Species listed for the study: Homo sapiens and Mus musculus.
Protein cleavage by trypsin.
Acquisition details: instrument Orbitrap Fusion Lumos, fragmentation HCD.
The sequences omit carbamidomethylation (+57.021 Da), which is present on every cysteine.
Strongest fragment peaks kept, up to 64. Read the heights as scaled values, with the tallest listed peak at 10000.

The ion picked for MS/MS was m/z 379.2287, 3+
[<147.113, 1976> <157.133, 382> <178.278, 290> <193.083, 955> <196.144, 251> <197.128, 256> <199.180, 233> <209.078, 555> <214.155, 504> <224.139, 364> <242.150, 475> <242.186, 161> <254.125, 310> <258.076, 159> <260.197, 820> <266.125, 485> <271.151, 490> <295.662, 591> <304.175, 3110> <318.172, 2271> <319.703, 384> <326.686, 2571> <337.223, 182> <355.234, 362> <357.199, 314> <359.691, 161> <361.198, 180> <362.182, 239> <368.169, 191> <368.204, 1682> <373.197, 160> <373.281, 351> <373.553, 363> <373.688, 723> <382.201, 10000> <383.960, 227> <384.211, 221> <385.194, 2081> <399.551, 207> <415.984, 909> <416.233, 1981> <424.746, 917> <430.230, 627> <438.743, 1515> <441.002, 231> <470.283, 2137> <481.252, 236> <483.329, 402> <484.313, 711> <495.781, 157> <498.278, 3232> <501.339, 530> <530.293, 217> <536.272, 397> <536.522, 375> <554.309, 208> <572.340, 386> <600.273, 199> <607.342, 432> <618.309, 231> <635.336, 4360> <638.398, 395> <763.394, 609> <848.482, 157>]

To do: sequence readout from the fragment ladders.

The precursor appears at m/z 379.2287 with charge 3+; its neutral mass is 1134.664 Da.

y series (read from the C-terminus; start 19.018, water plus a proton):
y1 147.113: +128.095 = K
y2 260.197: +113.084 = L/I
y3 373.281: +113.084 = L/I
y4 501.339: +128.058 = Q
y5 638.398: +137.059 = H
Last y -> MH+ (whole peptide): 497.27 = a gap, left open

Beginning at a proton (1.007), read the b ions from the N-terminus:
b2 271.151: +270.144 = a gap that could be N + R
b3 385.194: +114.043 = N
b4 498.278: +113.084 = L/I
b5 635.336: +137.058 = H
b6 763.394: +128.058 = Q
Subtract the last b ion from the whole peptide (MH+, less water): 354.27 = a gap, left open

Sequence with mass gaps: [gap 270.144]NLHQLLK. Read L as L or I.

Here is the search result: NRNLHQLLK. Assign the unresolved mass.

NR weighs 270.144, for the gap of 270.144.
The whole peptide comes to 1134.662 Da, against 1134.664 measured.

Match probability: 99%
What each peak is: 147.11 y1 | 214.16 internal QL-CO | 242.15 internal QL | 242.19 y2-H2O | 254.13 b2-NH3 | 260.20 y2 | 266.13 internal HQ | 271.15 b2 | 318.17 b5²⁺ | 319.70 y5²⁺ | 355.23 internal QLL | 357.20 a3 | 368.17 b3-NH3 | 373.20 b6-H2O²⁺ | 373.28 y3 | 373.55 parent-NH3³⁺ | 373.69 b6-NH3²⁺ | 382.20 b6²⁺ | 385.19 b3 | 430.23 b7-NH3²⁺ | 438.74 b7²⁺ | 470.28 a4 | 481.25 b4-NH3 | 483.33 y4-H2O | 484.31 y4-NH3 | 498.28 b4 | 501.34 y4 | 607.34 a5 | 618.31 b5-NH3 | 635.34 b5 | 638.40 y5 | 763.39 b6